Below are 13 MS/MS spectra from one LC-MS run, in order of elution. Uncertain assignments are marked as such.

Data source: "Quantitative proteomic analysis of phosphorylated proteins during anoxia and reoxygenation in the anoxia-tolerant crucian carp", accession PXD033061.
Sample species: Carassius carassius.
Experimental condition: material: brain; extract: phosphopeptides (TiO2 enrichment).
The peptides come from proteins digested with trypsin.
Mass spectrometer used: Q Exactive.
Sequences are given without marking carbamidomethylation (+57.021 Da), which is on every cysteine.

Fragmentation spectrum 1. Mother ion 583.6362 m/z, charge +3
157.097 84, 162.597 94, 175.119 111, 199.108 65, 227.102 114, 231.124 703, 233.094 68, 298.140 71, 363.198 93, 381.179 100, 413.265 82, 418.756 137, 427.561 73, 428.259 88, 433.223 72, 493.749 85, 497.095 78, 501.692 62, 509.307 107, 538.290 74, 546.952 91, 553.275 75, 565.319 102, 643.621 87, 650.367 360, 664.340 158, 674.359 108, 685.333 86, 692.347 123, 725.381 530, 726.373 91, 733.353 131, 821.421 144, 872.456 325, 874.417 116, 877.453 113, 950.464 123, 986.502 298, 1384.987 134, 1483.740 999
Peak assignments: y4 (509.31); y6 (725.38); y6²⁺ (363.20); y7 (872.46); y8 (986.50); y8²⁺ (493.75); y13 (1483.74); b6 (664.34); b8 (877.45); b12-H2O²⁺ (685.33); PE-CO internal (199.11); PE internal (227.10); PEA internal (298.14)
Ranking:
#1 KHPEATVNFSEFSKK 90%
Molecular formula: C79H121N21O24
Bonds covered: 6 of 14
Precursor neutral mass: 1747.887 Da

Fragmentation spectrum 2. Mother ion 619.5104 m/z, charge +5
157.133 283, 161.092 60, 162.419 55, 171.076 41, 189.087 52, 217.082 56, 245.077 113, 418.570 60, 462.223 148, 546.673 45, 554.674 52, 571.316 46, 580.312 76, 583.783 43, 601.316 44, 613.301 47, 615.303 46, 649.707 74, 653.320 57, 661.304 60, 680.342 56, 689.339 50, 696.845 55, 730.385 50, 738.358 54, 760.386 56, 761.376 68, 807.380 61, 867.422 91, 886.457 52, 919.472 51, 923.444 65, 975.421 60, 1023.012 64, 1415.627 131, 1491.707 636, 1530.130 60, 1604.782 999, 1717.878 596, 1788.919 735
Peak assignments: y9 (975.42); b6 (661.30); b7 (760.39); b8 (923.44); b8²⁺ (462.22); b12-H2O²⁺ (653.32); a2 (157.13)
Ranking:
#1 ALSDHHVYLEGTLLKPNMVTAGHSCSQK 60%
Precursor neutral mass: 3092.516 Da
Probably co-isolated: STDEAGQALLNTGHYASEEVKEK, charge 4, m/z 620.05; its peaks: b2 (189.09); y8 (919.47); y13 (1491.71); y15 (1717.88); y16 (1788.92)

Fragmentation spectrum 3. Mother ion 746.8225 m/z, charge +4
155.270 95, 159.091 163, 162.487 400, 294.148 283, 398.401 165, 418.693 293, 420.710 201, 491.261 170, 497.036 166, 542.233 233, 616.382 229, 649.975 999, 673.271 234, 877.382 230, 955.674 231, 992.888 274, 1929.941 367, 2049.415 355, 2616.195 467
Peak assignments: y2 (294.15); y14²⁺ (877.38); b4 (542.23); b5 (673.27)
Ranking:
#1 HFEQMKDDSIVCNIGHFDCEIDM[Oxidation]K 60%
Precursor neutral mass: 2983.261 Da

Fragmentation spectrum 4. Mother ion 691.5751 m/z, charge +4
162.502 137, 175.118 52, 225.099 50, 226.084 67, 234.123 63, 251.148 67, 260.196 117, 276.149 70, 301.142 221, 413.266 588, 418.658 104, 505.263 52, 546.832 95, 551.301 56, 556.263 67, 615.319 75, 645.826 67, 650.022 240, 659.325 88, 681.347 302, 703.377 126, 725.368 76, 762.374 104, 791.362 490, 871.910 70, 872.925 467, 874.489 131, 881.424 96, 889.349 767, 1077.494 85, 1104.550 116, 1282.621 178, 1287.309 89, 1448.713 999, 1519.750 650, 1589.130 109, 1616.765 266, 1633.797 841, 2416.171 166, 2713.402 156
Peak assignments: y2 (260.20); y7 (874.49); y9 (1104.55); y11²⁺ (645.83); y12²⁺ (681.35); y13 (1448.71); y14 (1519.75); y15 (1633.80); y16²⁺ (881.42); b2 (251.15); b7 (889.35); y15-NH3 (1616.77); y16-NH3²⁺ (872.93); b7-H3PO4 (791.36)
Ranking:
#1 IHVS[Phospho]DQELQNASASVDDSRLEELK 90%
Molecular formula: C111H184N33O47P
Bonds covered: 11 of 23
Precursor neutral mass: 2762.271 Da

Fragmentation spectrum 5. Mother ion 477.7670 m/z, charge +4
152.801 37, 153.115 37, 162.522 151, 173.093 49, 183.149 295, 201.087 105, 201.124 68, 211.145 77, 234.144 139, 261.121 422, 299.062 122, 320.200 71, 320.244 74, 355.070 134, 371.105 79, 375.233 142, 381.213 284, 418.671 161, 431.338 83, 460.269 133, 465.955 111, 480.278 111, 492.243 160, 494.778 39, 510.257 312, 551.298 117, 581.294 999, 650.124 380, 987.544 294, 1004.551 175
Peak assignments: y2 (234.14); y3 (381.21); y4 (510.26); y5 (581.29); b8 (987.54); y4-H2O (492.24); AE-CO internal (173.09); LP-CO internal (183.15); AE internal (201.09); LP internal (211.15)
Ranking:
#1 KLDKEYLPIGGLAEFSK 90%
Molecular formula: C89H142N20O26
Bonds covered: 5 of 16
Precursor neutral mass: 1907.039 Da

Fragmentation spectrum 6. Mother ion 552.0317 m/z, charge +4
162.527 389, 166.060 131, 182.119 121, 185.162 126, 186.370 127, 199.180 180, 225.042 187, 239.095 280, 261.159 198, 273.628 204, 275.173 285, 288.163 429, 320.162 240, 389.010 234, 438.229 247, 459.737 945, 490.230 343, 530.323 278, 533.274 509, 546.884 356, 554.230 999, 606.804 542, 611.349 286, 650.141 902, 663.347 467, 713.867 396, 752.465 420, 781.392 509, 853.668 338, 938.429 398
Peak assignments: y2 (275.17); y3 (438.23); y7²⁺ (459.74); y8²⁺ (533.27); y9²⁺ (606.80); y10²⁺ (663.35); b4 (554.23); b4-CH4SO (490.23)
Ranking:
#1 M[Oxidation]DKYIGGVIFFHETLYQK 90%
Molecular formula: C104H153N23O28S
Bonds covered: 7 of 17
Precursor neutral mass: 2204.098 Da

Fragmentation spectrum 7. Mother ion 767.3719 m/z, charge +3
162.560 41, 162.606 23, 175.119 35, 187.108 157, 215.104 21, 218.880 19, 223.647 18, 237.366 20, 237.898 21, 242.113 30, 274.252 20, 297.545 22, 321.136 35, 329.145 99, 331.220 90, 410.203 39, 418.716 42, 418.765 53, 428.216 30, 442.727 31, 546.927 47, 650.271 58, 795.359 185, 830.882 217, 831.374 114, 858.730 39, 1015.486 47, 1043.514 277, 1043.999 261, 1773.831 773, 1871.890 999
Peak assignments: y1 (175.12); y2 (331.22); y13²⁺ (795.36); y14²⁺ (830.88); y15 (1773.83); y19²⁺ (1043.51); b2 (215.10); b4 (329.15); b5 (428.22); b5-H2O (410.20); a2 (187.11)
Ranking:
#1 DVGGVVLANACGPCIGQWDRR 90%
Molecular formula: C96H154N32O30S2
Bonds covered: 8 of 20
Precursor neutral mass: 2299.094 Da

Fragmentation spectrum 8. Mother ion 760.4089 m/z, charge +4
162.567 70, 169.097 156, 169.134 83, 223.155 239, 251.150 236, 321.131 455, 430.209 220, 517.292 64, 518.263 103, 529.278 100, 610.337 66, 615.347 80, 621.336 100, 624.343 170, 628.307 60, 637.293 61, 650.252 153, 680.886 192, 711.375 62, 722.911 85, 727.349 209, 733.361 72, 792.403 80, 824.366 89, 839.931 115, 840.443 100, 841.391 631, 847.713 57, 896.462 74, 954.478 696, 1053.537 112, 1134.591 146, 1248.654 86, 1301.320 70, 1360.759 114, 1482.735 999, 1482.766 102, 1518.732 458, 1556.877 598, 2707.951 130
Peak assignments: y8 (727.35); y9 (841.39); y10 (954.48); y11 (1053.54); y15 (1482.74); y17²⁺ (839.93); y18²⁺ (896.46); b2 (251.15); b6 (621.34); b8 (792.40); b10²⁺ (518.26); b11 (1134.59); b12²⁺ (624.34); b13 (1360.76); b13²⁺ (680.89); b15 (1556.88); y9-NH3 (824.37); y15-NH3²⁺ (733.36); b12-H2O²⁺ (615.35); b25-NH3²⁺ (1248.65); a2 (223.16); PA internal (169.10); PAFN internal (430.21); PAFNV internal (529.28)
Ranking:
#1 HIADLAGNKDVILPVPAFNVINGGSHAGNK 90%
Molecular formula: C135H216N40O40
Bonds covered: 12 of 29
Precursor neutral mass: 3037.606 Da

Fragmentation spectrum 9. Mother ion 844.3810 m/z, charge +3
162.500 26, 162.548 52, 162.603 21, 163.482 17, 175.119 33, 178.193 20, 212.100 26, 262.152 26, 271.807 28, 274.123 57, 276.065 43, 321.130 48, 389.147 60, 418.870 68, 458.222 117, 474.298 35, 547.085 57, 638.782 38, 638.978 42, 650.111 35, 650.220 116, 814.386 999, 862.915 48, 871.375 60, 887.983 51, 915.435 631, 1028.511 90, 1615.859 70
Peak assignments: y1 (175.12); y2 (262.15); y4 (474.30); y6 (814.39); y7 (915.44); y7²⁺ (458.22); y8 (1028.51); b2 (274.12); b3 (389.15); CD internal (276.07)
Ranking:
#1 LCDFGSASHVADNEITPY[Phospho]LVSR 90%
Molecular formula: C106H164N29O39PS
Bonds covered: 8 of 21
Precursor neutral mass: 2530.121 Da

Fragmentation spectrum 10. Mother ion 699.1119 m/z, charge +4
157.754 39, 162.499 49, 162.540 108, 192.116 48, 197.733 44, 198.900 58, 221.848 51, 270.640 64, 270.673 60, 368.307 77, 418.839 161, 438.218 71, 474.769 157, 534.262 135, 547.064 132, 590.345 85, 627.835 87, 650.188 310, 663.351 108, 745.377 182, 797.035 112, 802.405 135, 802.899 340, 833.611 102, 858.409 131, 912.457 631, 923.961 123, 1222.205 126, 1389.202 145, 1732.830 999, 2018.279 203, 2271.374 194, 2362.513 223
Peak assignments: y5 (534.26); y8 (912.46); y11²⁺ (627.84); y12²⁺ (663.35); y14²⁺ (802.41); y15 (1732.83); b8²⁺ (474.77); y15-NH3²⁺ (858.41)
Ranking:
#1 KHQILEQALEDYAQTIHQLANSSR 90%
Molecular formula: C120H193N37O40
Bonds covered: 7 of 23
Precursor neutral mass: 2792.418 Da

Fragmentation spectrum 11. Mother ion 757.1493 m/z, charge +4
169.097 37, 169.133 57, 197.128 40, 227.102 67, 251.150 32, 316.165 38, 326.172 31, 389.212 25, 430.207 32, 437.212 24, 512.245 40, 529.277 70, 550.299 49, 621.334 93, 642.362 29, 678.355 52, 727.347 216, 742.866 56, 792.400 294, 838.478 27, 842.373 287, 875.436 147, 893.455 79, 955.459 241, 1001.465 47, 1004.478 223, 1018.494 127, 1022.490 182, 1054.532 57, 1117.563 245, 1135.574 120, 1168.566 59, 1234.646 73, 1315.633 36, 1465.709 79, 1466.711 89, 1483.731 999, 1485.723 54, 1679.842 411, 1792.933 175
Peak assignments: y4 (389.21); y8 (727.35); b2 (251.15); b4 (437.21); b5 (550.30); b6 (621.33); b7 (678.36); b8 (792.40); b9 (893.46); b10 (1022.49); b11 (1135.57); b12 (1234.65); y15-NH3 (1465.71); b9-H2O (875.44); b10-H2O (1004.48); b11-H2O (1117.56); PAF internal (316.17); PAFN internal (430.21); PAFNV internal (529.28); PAFNVI internal (642.36); y15-NH3 13C (1466.71)
Ranking:
#1 HIADLAGNTELVLPVPAFNVINGGSHAGNK 90%
Molecular formula: C134H213N39O41
Bonds covered: 12 of 29
Precursor neutral mass: 3024.568 Da

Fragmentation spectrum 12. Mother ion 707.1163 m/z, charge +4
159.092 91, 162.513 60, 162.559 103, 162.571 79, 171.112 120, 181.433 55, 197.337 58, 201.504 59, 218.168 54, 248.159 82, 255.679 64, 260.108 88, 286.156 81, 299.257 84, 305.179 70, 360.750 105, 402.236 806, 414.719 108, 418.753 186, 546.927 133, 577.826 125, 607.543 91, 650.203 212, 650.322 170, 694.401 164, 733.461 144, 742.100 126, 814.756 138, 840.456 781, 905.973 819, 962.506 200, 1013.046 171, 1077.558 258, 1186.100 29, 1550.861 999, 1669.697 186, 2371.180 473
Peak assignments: y2 (248.16); y3 (305.18); y4 (402.24); y12²⁺ (694.40); y13 (1550.86); y14²⁺ (840.46); y15²⁺ (905.97); y16²⁺ (962.51); y17²⁺ (1013.05); y18²⁺ (1077.56); b2 (171.11); VW internal (286.16); Imm-W (159.09)
Ranking:
#1 GIVWSEETLMEYLENPKKYIPGTK 90%
Molecular formula: C130H201N29O39S
Bonds covered: 11 of 23
Precursor neutral mass: 2824.436 Da

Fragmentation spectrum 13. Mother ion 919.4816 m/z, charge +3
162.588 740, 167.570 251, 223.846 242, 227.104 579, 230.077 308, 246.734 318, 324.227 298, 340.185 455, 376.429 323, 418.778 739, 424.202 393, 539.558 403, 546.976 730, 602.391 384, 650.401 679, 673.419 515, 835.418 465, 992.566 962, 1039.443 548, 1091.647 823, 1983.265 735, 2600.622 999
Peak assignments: y6 (602.39); y7 (673.42); y10 (992.57); y11 (1091.65); b2 (230.08); b10 (1039.44); PEI internal (340.19)
Ranking:
#1 NDANPATHAFVTSPEIVTAFAIAGTLK 60%
Precursor neutral mass: 2755.423 Da